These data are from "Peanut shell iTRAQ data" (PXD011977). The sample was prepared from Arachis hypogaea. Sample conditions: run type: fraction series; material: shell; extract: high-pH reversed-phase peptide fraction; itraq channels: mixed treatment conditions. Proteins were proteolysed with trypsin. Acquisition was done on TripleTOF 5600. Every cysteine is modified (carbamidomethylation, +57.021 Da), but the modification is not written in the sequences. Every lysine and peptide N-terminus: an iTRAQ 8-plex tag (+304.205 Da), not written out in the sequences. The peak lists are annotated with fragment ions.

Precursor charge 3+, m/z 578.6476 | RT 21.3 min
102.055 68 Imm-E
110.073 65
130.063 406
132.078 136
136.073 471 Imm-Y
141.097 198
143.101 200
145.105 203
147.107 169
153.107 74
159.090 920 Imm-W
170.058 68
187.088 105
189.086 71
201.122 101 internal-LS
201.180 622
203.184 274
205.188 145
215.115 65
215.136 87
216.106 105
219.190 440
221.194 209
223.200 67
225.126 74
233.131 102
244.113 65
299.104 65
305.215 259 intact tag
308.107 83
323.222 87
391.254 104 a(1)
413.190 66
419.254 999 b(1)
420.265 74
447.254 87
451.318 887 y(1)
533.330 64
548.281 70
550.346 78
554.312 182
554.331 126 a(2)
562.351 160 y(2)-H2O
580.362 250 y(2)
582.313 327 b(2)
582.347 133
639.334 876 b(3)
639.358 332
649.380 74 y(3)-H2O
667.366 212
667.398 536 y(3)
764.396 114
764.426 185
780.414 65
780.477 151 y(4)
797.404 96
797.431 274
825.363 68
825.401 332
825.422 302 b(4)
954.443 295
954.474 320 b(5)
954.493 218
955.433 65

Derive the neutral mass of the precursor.
Taking the proton mass 1.00728 off the m/z and then multiplying by 3 gives 1732.921 Da.

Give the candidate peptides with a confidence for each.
{"NYGWELSEK": 0.99}